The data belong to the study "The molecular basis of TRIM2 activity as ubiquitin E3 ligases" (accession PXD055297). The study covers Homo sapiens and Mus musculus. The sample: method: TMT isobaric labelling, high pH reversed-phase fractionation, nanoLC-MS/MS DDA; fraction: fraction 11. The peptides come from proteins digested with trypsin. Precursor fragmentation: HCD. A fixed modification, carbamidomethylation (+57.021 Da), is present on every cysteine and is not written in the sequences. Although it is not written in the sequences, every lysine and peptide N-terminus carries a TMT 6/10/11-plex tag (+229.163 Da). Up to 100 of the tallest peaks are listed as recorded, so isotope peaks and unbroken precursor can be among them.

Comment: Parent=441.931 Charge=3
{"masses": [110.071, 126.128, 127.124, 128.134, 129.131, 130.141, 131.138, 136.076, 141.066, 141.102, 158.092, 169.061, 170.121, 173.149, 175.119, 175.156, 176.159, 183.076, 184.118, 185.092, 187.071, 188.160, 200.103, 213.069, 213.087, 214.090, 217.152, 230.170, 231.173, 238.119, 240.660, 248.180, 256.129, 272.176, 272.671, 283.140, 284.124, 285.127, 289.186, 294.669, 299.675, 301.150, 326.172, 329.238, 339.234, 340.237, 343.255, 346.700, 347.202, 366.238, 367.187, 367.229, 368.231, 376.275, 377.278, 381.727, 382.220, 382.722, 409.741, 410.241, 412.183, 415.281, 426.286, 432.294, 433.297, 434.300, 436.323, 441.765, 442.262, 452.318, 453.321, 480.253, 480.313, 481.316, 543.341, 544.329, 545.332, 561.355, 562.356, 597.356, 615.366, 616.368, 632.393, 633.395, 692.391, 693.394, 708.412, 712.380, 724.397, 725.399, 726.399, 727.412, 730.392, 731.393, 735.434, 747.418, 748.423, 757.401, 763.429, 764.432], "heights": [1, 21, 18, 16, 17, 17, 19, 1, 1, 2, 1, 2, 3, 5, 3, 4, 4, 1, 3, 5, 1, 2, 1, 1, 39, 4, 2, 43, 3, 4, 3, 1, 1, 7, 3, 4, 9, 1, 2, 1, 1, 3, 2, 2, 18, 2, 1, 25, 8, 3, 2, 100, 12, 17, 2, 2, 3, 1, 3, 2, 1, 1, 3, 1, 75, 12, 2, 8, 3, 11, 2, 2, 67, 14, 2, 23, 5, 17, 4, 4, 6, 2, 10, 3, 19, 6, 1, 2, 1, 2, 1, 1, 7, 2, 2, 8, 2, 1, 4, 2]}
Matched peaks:
110.071,Imm-H
126.128,reporter
127.124,reporter
128.134,reporter
129.131,reporter
130.141,reporter
131.138,reporter
184.118,b1^2
185.092,internal PD-CO
187.071,internal DA
200.103,internal AQ
213.087,internal PD
214.090,internal PD iso1
217.152,y2^2
230.170,tag ion
231.173,tag ion iso1
240.660,b2^2
272.671,y3-NH3^2
284.124,internal PDA
285.127,internal PDA iso1
289.186,b3^2
326.172,internal LPD
339.234,a1
340.237,a1 iso1
346.700,b4^2
347.202,b4^2 iso1
367.229,b1
368.231,b1 iso1
376.275,y1
377.278,y1 iso1
382.220,b5^2
382.722,b5^2 iso1
412.183,internal PDAQ
433.297,y2
434.300,y2 iso1
452.318,a2
453.321,a2 iso1
480.313,b2
481.316,b2 iso1
543.341,y3-H2O
544.329,y3-NH3
545.332,y3-NH3 iso1
561.355,y3
562.356,y3 iso1
615.366,y4-NH3
616.368,y4-NH3 iso1
632.393,y4
633.395,y4 iso1
692.391,b4
693.394,b4 iso1
730.392,y5-NH3
731.393,y5-NH3 iso1
735.434,a5
747.418,y5
748.423,y5 iso1
763.429,b5
764.432,b5 iso1
Peptide call: HLPDAQGK
Confidence: 99%
Theoretical neutral mass: 1322.7712 Da
Measured neutral mass: 1322.771 Da
Order not fixed by the main ion series: none